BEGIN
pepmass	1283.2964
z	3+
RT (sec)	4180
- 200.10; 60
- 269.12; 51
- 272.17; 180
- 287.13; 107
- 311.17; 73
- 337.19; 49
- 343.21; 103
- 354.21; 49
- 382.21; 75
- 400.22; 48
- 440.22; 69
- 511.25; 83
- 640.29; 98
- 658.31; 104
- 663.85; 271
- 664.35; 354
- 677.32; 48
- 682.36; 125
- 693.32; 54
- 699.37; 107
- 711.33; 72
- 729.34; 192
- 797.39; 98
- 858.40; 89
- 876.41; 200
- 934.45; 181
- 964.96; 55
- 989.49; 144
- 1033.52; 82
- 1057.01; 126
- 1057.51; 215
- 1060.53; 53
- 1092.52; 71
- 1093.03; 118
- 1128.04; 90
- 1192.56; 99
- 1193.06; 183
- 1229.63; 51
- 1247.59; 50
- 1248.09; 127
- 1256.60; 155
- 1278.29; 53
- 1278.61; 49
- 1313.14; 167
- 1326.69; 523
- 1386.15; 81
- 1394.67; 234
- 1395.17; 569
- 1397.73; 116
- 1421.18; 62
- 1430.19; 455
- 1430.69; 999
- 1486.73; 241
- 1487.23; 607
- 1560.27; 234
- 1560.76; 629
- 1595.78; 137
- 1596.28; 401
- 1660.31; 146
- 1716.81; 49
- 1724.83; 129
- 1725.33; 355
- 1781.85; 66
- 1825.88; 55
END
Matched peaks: 200.10 -> b3, 269.12 -> b4-H2O, 272.17 -> y2, 287.13 -> b4, 343.21 -> y3, 382.21 -> b5-H2O, 400.22 -> b5, 511.25 -> b6-H2O, 640.29 -> b7-H2O, 658.31 -> b7, 663.85 -> y12(2+), 664.35 -> y6-H2O, 682.36 -> y6, 699.37 -> y13(2+), 711.33 -> b8-H2O, 729.34 -> b8, 797.39 -> y7, 858.40 -> b9-H2O, 876.41 -> b9, 934.45 -> y8, 989.49 -> b10, 1033.52 -> y9, 1057.01 -> y20(2+), 1057.51 -> y20(2+) M+1, 1060.53 -> b11, 1092.52 -> y21(2+), 1093.03 -> y21(2+) M+1, 1128.04 -> y22(2+), 1192.56 -> y23(2+), 1193.06 -> y23(2+) M+1, 1229.63 -> y11, 1247.59 -> y24-H2O(2+), 1248.09 -> y24-NH3(2+), 1256.60 -> y24(2+), 1313.14 -> y25(2+), 1326.69 -> y12, 1386.15 -> y26-NH3(2+), 1394.67 -> y26(2+), 1395.17 -> y26(2+) M+1, 1397.73 -> y13, 1421.18 -> y27-H2O(2+), 1430.19 -> y27(2+), 1430.69 -> y27(2+) M+1, 1486.73 -> y28(2+), 1487.23 -> y28(2+) M+1, 1560.27 -> y29(2+), 1560.76 -> y29(2+) M+1, 1595.78 -> y30(2+), 1596.28 -> y30(2+) M+1, 1660.31 -> y31(2+), 1724.83 -> y32(2+), 1725.33 -> y32(2+) M+1
Suggested sequence: GAASLEEAFIAYLQEAAGQSNEAEAPPVVHDTTHAPR
ID confidence: 99%
PTMs: none
Molecular formula: C167H255N47O58
Error: +5.8 ppm
Intensity explained: 94%
Bond coverage: 24 of 36
Protein: Ribosome-associated ATPase (rbbA, P37624)
Position in protein: 499-535
Measured neutral mass: 3846.867 Da

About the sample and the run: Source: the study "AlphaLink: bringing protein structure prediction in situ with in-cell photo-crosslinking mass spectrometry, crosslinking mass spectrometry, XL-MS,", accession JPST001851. This sample is of Escherichia coli origin. Sample details: run type: fraction series; strain: K12; material: cells; treatment: photo-leucine labelling and in-cell UV crosslinking; dose: 0.75 mM photo-leucine; time: 22 h growth; medium: M9 minimal medium with 0.2% glucose; extract: membrane fraction, crosslinked peptides enriched by SCX and SEC; fraction: SCX18_SEC6. Enzyme: trypsin. Instrument used: Orbitrap Fusion Lumos.